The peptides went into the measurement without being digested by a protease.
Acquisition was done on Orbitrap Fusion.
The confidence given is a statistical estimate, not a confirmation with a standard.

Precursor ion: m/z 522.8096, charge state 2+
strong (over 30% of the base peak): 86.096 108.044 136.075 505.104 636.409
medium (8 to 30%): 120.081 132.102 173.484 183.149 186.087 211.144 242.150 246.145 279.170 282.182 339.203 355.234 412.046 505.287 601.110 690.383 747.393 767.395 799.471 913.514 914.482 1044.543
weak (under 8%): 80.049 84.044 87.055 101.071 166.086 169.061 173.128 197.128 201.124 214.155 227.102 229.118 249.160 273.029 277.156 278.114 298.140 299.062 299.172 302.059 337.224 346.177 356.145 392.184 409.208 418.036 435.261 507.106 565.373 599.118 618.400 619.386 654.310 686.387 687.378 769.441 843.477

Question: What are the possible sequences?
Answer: QLLPLAYNL (secure)

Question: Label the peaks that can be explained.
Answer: {"y1": 132.102, "y2": 246.145, "y3": 409.208, "y6": 690.383, "b2": 242.150, "b3": 355.234, "b5": 565.373, "b6": 636.409, "b7": 799.471, "b8": 913.514, "y2-NH3": 229.118, "y3-NH3": 392.184, "b3-H2O": 337.224, "b4-NH3": 435.261, "b6-H2O": 618.400, "b6-NH3": 619.386, "a1": 101.071, "a2": 214.155, "int. PLA": 282.182, "imm. Q-NH3": 84.044, "imm. L/I": 86.096, "imm. N": 87.055, "imm. Y": 136.075}